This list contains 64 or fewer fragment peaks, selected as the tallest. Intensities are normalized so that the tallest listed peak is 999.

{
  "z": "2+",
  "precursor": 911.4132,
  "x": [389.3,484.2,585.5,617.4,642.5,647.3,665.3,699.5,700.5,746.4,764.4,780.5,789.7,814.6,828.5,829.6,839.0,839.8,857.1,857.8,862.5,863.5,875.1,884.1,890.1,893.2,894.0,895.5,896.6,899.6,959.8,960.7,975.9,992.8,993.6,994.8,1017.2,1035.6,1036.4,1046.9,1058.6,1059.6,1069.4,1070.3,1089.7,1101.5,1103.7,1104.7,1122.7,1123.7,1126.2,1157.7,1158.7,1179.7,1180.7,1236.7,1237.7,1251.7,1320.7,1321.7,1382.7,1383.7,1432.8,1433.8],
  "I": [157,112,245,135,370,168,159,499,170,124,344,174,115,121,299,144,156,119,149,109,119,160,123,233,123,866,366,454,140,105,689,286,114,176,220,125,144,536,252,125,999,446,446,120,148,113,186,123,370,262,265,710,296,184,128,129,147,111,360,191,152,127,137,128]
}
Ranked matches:
1) EADWYVYDYTDLLR, 90%
Modified residues: none
Formula: C85H116N18O27
Monoisotopic mass: 1820.8257 Da
Precursor error: -7.6 ppm
Share of listed intensity explained: 31%
Cleavages seen: 6 of 13
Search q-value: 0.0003
Organism: Chlamydomonas reinhardtii
Order not fixed by the main ion series: E1-W4, T10-R14
Ions assigned: b4-H2O = 484.2, y5 = 617.4, b5-H2O = 647.3, b5 = 665.3, b6-H2O = 746.4, b6 = 764.4, y6 = 780.5, y7 = 895.5, y7 isotope = 896.6, y8 = 1058.6, y8 isotope = 1059.6, y9 = 1157.7, y9 isotope = 1158.7, y10 = 1320.7, y10 isotope = 1321.7

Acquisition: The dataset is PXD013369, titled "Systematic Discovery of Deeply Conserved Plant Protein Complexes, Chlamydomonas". The sample comes from Chlamydomonas reinhardtii. Conditions of this sample: run type: fraction series; strain: UTEX 2337 (cell wall-less); material: whole cells; extract: nuclear extract (CelLytic PN kit); method: size exclusion fractionation (BioSep-SEC-s4000), Orbitrap Fusion; fraction: 34. The protein sample was treated with trypsin for digestion. Fragment tolerance: 0.5 m/z.